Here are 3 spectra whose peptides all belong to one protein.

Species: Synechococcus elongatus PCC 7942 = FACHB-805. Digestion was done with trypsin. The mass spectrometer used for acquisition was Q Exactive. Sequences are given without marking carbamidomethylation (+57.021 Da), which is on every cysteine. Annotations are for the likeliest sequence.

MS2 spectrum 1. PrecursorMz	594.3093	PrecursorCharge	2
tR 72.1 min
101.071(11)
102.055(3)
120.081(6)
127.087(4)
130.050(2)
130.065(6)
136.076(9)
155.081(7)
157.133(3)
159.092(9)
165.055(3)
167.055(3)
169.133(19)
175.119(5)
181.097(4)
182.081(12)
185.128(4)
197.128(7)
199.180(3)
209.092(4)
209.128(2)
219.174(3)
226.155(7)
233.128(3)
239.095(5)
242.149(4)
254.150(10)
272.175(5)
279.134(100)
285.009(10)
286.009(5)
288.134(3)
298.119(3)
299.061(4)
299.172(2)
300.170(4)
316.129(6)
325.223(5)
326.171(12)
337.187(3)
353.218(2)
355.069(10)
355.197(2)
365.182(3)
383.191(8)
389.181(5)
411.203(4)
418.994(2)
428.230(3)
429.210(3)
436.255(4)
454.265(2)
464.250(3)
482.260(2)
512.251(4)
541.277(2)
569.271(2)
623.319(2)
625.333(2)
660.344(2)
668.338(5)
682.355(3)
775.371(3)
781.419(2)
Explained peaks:
182.081: y1 +Y
279.134: y2 +P
254.150: b3 +VGP
353.218: b4 +V
482.260: b5 +E
668.338: b6 +W
781.419: b7 +L
389.181: y3-H2O
464.250: b5-H2O
226.155: a3
325.223: a4
454.265: a5
127.087: GP-CO internal
155.081: GP internal
169.133: PV-CO internal
197.128: PV internal
242.149: LQ internal
272.175: WL-CO internal
288.134: EW-CO internal
298.119: EW-H2O internal
300.170: WL internal
316.129: EW internal
326.171: PVE internal
383.191: GPVE internal
411.203: EWL-H2O internal
428.230: WLQ internal
429.210: EWL internal
512.251: PVEW internal
625.333: PVEWL internal
101.071: imm. Q
102.055: imm. E
136.076: imm. Y
159.092: imm. W
Rank 1: VGPVEWLQPY (confidence 0.99)

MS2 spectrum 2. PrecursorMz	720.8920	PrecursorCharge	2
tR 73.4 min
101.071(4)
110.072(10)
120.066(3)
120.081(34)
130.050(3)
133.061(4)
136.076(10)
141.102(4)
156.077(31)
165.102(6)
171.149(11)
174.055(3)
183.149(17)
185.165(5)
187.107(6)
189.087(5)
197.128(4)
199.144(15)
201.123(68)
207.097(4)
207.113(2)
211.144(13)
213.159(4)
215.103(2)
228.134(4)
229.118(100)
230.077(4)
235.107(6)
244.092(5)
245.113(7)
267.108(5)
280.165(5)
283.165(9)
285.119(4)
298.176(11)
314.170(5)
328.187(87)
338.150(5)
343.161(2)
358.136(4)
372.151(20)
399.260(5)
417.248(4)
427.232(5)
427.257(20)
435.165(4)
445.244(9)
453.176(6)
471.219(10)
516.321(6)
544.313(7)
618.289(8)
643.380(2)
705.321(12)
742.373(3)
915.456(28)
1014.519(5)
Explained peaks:
156.077: y1 +H
285.119: y2 +E
372.151: y3 +S
471.219: y4 +V
618.289: y5 +F
705.321: y6 +S
915.456: y8 +PI
1014.519: y9 +V
229.118: b2 +DL
328.187: b3 +V
427.257: b4 +V
267.108: y2-H2O
201.123: a2
399.260: a4
171.149: VV-CO internal
183.149: PI-CO internal
185.165: LV-CO internal
187.107: VS internal
197.128: VP internal
199.144: VV internal
207.113: SF-CO internal
211.144: PI internal
213.159: LV internal
235.107: SF internal
280.165: PIS-H2O internal
298.176: PIS internal
445.244: PISF internal
544.313: PISFV internal
110.072: imm. H
120.081: imm. F
Rank 1: DLVVVPISFVSEH (confidence 0.99)

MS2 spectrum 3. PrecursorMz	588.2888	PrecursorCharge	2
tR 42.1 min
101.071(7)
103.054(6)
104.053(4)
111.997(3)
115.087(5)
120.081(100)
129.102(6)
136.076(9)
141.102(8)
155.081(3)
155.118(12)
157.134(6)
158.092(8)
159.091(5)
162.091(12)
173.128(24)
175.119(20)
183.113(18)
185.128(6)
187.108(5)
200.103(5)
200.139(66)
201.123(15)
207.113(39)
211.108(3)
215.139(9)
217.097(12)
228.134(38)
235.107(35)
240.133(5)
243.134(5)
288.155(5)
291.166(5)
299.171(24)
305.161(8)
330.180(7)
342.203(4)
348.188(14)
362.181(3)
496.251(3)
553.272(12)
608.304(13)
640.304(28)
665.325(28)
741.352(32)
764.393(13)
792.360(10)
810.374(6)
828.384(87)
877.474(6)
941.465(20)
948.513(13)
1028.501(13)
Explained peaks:
175.119: y1 +R
496.251: y4 +SSF
553.272: y5 +G
640.304: y6 +S
741.352: y7 +T
828.384: y8 +S
941.465: y9 +I
1028.501: y10 +S
235.107: b2 +FS
348.188: b3 +I
158.092: y1-NH3
305.161: y2-NH3
810.374: y8-H2O
217.097: b2-H2O
330.180: b3-H2O
207.113: a2
173.128: SI-CO internal
183.113: SI-H2O internal
201.123: SI internal
288.155: SIS internal
120.081: imm. F
Rank 1: FSISTSGSSFR (confidence 0.99)

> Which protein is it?
Ferrochelatase (hemH, Q31S00).

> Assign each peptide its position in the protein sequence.
FSISTSGSSFR (129-139), VGPVEWLQPY (239-248), DLVVVPISFVSEH (263-275).

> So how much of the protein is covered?
A total of 34 of 387 residues (9%).